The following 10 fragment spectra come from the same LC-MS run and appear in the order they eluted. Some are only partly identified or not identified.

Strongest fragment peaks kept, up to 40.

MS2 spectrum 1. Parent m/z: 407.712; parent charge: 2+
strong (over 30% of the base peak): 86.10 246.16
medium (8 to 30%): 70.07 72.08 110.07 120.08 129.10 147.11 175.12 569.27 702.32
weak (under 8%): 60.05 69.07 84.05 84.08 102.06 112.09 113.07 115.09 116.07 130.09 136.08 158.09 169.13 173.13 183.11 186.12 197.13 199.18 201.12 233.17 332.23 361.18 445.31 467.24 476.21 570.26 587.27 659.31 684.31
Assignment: RAEPQ(deam)GR
Probability: 0.40
Next best: AEPRDAR [0.05]
The evidence is split between these peptides.
Fragment ions under the best match: imm. P at 70.07, y5-H2O at 569.27, y1 at 175.12, imm. R-NH3 at 112.09, y1-NH3 at 158.09, imm. E at 102.06, y5 at 587.27, y3 at 361.18, imm. E-H2O at 84.05

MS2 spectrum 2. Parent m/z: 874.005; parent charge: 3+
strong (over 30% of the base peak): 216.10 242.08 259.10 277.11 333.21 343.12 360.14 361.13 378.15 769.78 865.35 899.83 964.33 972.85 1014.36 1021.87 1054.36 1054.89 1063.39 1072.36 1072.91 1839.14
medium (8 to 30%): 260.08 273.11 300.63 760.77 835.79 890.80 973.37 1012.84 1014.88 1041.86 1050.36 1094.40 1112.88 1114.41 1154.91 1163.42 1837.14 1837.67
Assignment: ERRS(ph)GPTDDGEEEMEEDTVTNGS
Probability: 0.25
Next best: ERRSGPT(ph)DDGEEEMEEDTVTNGS [0.20]
The fragments leave the site open.
Fragment ions under the best match: b18-H2O(2+) at 1063.39, y4-NH3 at 361.13, b17(2+) at 1021.87, b15(2+) at 899.83, b13(2+) at 769.78, y3-H2O at 259.10, y3 at 277.11, y3-NH3 at 260.08

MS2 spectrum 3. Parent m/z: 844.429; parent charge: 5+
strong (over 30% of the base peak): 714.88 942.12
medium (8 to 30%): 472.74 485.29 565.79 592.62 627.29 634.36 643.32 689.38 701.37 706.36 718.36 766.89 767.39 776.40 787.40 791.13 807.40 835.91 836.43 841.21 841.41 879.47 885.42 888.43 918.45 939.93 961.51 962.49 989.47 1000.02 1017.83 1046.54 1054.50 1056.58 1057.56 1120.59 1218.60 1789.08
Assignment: RPTVESHHVSITGMQDCVQLNQYTLKDEIGKGSYGVVK picked at isotope +1
Probability: 0.90
Next best: none
Calculated monoisotopic mass: 4216.1045 Da
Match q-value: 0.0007
Taxon: Homo sapiens
Fragment ions: y18(2+) at 1000.02, y19(2+) at 1056.58, b17(2+) at 939.93, b16(3+) at 592.62, y20(2+) at 1120.59, b14(2+) isotope at 767.39, b8(2+) at 472.74, b14(2+) at 766.89, b16(2+) at 888.43, b18(2+) at 989.47, b13(2+) at 701.37, b10(2+) at 565.79, y6-H2O at 634.36, b7 at 807.40

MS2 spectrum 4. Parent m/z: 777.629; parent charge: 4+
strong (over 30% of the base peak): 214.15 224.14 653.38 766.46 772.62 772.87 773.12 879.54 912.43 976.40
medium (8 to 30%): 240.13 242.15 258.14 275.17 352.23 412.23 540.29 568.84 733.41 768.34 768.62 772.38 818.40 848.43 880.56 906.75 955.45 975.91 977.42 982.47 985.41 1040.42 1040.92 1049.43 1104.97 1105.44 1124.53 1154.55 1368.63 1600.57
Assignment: QLKPWCWYCNRDFDDEKILIQHQK picked at isotope +1
Probability: 0.60
Next best: QLKPWCWYCN(deam)RDFDDEKILIQHQK [0.30]
The 1 Da shift has two readings: isotope or deamidation.
Taxon: Homo sapiens
Fragment ions under the best match: parent-NH3(4+) at 773.12, y6 at 766.46, b5 at 653.38, y7 at 879.54, b2-H2O at 224.14, a2 at 214.15, y9(2+) at 568.84, y3 at 412.23, y4 at 540.29, b3-H2O at 352.23, y2-NH3 at 258.14, y2 at 275.17, b2 at 242.15

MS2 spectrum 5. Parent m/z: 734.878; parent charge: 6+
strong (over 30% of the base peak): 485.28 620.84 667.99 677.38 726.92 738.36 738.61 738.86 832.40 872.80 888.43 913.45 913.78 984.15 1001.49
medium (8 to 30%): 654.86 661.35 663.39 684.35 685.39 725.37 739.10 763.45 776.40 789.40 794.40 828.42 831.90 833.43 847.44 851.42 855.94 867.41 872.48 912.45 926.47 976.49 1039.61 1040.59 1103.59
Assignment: HIKKPDYVTTGIVPDWGDSIEVKNEDQIQGLHQACQLAR picked at isotope +2
Probability: 0.90
Next best: none
Calculated monoisotopic mass: 4401.2176 Da
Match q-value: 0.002
Taxon: Homo sapiens
Fragment ions: b12(2+) at 677.38, b11(2+) at 620.84, y26(3+) at 984.15, b13(2+) at 726.92, y24(3+) at 913.45, y22(3+) at 832.40, y18(3+) at 684.35, y23(3+) at 851.42, y16(2+) at 912.45, y7 at 789.40, y8 at 926.47, y17(2+) at 976.49, y6 at 661.35

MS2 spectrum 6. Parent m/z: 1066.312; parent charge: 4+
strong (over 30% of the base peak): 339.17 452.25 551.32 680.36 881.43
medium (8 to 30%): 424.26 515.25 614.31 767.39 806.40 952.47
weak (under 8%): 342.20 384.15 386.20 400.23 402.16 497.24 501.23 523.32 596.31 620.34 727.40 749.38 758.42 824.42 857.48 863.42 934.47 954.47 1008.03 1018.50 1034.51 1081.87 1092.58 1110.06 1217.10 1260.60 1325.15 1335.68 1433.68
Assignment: RRHEGLPGLAVQWGAIGDVGILVETM(ox)STNDTIVSGTLPQR picked at isotope +2
Probability: 0.55
Next best: none
Fragment ions: b8(2+) at 452.25, y3 at 400.23, y7 at 758.42, y8 at 857.48, internal LVE at 342.20

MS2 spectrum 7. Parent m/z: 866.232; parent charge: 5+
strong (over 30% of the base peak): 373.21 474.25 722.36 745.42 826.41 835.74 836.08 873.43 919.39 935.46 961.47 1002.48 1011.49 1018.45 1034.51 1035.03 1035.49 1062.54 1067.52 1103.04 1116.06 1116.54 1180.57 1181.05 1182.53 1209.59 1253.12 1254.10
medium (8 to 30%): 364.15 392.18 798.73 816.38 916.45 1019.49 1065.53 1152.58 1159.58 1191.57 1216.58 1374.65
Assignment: STPGLRPQHLSGLEMIRDLCDGQLEGAEIGSTEITFTPEK picked at isotope +1
Probability: 0.90
Next best: none
Calculated monoisotopic mass: 4325.1308 Da
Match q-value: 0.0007
Taxon: Homo sapiens
Fragment ions: b23(3+) isotope at 836.08, y11 at 1209.59, y3 at 373.21, b23(3+) at 835.74, b26(3+) at 935.46, b23(2+) at 1253.12, b22-NH3(2+) at 1180.57, b20(2+) at 1103.04, y4 at 474.25, b24(3+) at 873.43, y6 at 722.36, y10 at 1152.58, y9 at 1065.53, b25(3+) at 916.45, y11-H2O at 1191.57

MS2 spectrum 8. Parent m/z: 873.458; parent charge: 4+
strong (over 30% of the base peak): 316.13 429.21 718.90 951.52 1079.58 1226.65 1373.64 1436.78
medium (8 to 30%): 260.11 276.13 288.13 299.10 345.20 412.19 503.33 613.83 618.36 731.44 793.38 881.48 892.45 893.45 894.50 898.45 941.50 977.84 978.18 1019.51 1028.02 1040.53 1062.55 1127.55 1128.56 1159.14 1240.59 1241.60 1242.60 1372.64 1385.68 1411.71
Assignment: WELLQQM(diox)NVGTRPINLEPIFQGYIDSLKR
Probability: 0.35
Next best: none
Fragment ions: b2 at 316.13, y8 at 951.52, y12(2+) at 718.90, b3 at 429.21, y10 at 1226.65, y12 at 1436.78, y9 at 1079.58, y6 at 731.44, a2 at 288.13, y5 at 618.36, y4 at 503.33, b17(2+) at 1028.02, y7 at 894.50, y10(2+) at 613.83, y20(2+) at 1159.14, y9-NH3 at 1062.55, b13(2+) at 793.38, internal FQ at 276.13, b17-NH3(2+) at 1019.51, b15-NH3(2+) at 898.45

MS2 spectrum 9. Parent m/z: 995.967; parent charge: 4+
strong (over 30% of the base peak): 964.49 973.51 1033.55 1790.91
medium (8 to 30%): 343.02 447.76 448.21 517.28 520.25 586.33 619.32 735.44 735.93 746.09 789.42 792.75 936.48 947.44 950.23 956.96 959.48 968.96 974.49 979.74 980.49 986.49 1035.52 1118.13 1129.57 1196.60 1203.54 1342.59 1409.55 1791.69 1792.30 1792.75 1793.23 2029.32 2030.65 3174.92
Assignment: SVDPTQTEYQGM(ox)IEIVEEGDMKGEVYPFGIVGMANK picked at isotope +3
Probability: 0.45
Next best: SVDPTQ(deam)TEYQGM(ox)IEIVEEGDMKGEVYPFGIVGMANK picked at isotope +2 [0.05]
The 1 Da shift has two readings: isotope or deamidation.
Fragment ions under the best match: y10 at 1033.55, y10(2+) at 517.28, y9 at 936.48, y11 at 1196.60, y8 at 789.42, y5 at 520.25, y6 at 619.32, y18(2+) at 956.96, y27(3+) at 986.49

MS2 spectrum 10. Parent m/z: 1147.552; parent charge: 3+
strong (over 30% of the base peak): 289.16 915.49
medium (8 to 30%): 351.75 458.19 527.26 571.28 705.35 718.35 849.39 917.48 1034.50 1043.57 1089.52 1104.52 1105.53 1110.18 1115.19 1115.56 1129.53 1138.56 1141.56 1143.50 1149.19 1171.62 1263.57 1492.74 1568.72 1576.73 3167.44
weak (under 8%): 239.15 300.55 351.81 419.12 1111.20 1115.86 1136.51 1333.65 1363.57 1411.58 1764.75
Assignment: RGEDLFMCM(ox)DIQLVE(-h2o)ALCGFQKPISTLDNR
Probability: 0.20
Next best: RGEDLFMCM(ox)D(-h2o)IQLVEALCGFQKPISTLDNR [0.15]
The fragments leave the site open.
Fragment ions under the best match: y8 at 915.49, y2 at 289.16, b4 at 458.19, y6 at 705.35, b7 at 849.39, b6 at 718.35, b28(2+) at 1576.73, parent-H2O(3+) at 1141.56, b5 at 571.28, b22(2+) at 1263.57, y21(2+) at 1171.62, y9 at 1043.57, b13 at 1568.72

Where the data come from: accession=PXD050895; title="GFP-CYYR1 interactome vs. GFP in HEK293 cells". Taxon: Homo sapiens. Conditions of this sample: strain: HEK293; material: cell lysate; extract: GFP-Trap affinity pull-down. The enzyme used for digestion was trypsin. The instrument in this experiment was Q Exactive HF-X; ions were fragmented by HCD.